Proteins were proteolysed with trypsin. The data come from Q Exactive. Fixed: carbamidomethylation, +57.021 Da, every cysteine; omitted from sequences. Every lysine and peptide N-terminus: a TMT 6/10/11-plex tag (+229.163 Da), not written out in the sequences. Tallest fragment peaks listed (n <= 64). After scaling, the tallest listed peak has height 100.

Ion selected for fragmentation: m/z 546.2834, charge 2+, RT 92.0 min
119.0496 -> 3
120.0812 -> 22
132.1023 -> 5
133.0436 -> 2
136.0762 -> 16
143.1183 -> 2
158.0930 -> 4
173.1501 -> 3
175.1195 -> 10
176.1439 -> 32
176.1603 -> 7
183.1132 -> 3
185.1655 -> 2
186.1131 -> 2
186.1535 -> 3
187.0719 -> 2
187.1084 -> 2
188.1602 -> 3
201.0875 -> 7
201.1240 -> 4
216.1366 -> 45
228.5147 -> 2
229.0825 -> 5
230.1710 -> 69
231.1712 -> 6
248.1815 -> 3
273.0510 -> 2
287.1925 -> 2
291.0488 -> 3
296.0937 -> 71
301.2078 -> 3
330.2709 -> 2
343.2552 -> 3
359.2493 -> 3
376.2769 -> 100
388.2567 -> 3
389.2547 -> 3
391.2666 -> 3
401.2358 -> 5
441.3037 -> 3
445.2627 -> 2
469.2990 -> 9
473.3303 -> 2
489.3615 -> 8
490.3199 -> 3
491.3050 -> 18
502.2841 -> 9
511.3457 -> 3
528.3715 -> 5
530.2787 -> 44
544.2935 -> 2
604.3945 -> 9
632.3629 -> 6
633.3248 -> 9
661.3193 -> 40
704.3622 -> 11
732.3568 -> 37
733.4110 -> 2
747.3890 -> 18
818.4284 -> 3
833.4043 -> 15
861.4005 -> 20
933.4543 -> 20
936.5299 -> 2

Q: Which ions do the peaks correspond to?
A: 132.1023 y1, 230.1710 tag ion, 231.1712 y2, 287.1925 b1, 401.2358 b2, 502.2841 a3, 530.2787 b3, 633.3248 a4, 661.3193 b4, 704.3622 a5, 732.3568 b5, 833.4043 a6, 861.4005 b6

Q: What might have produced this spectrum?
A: GNEMAEVL, 99%

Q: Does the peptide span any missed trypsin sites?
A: None.

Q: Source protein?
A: V-type proton ATPase catalytic subunit A (VMA1, P17255), residues 742 to 749.

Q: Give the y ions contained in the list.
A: y1 and y2.

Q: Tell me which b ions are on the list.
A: b1, b2, b3, b4, b5 and b6.